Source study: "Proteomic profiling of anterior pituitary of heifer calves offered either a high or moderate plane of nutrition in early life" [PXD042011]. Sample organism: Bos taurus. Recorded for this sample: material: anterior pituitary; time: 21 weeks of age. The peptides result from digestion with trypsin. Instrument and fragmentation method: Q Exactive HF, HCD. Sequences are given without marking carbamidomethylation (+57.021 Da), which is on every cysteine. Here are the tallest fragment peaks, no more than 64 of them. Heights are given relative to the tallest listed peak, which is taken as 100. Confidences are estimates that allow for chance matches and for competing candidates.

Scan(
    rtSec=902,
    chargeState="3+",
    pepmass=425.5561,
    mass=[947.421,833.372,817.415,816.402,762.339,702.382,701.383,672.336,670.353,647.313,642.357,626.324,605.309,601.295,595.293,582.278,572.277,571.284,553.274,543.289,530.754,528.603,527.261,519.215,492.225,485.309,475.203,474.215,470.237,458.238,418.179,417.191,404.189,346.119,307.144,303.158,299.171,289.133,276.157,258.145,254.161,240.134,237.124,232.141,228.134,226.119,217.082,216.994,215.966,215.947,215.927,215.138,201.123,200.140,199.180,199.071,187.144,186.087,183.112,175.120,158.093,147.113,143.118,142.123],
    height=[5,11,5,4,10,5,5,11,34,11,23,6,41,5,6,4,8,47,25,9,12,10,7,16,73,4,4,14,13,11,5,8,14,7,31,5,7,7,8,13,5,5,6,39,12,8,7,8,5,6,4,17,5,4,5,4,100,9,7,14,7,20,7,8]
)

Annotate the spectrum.
y1+ +K at 147.113, y2+ +C at 307.144, y4+ +GQ at 492.225, y5+ +I at 605.309, y5++ at 303.158, b2+ +RP at 254.161, b4+ +SE at 470.237, b5+ +T at 571.284, b6+ +V at 670.353, y2-H2O+ at 289.133, y3-H2O+ at 417.191, y3-NH3+ at 418.179, y4-H2O+ at 474.215, b5-H2O+ at 553.274, a5+ at 543.289, a6+ at 642.357, IGQ internal at 299.171, GQC internal at 346.119

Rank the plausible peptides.
1. RPSETVIGQCK | high, 99%

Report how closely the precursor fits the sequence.
Since the calculated m/z is 425.5556, the error works out to +1.3 ppm.

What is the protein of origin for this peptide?
Histidine-rich glycoprotein (BTHRG, Q9BGU1), residues 99 to 109; it is shared, with other genes numbering 1.